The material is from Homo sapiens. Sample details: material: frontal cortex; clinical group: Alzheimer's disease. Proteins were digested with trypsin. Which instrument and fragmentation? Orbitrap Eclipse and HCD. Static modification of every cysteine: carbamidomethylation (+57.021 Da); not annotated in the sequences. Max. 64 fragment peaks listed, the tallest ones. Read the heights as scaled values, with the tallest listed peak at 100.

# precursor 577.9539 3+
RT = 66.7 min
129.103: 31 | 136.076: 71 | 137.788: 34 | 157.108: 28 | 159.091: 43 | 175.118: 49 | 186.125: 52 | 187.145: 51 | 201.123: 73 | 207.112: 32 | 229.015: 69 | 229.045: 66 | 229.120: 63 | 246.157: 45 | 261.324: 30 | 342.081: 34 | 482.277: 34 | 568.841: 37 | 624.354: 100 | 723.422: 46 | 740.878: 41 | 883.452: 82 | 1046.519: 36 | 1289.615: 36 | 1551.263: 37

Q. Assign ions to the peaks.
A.
175.118  y1
482.277  y4
624.354  y6
723.422  y7
883.452  y8
1046.519  y9
1289.615  y12
229.120  b2
157.108  y1-H2O
201.123  a2
136.076  immonium Y

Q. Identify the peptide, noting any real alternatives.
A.
- VETIGDAYCVAAGLHR, confident

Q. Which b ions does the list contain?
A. b2.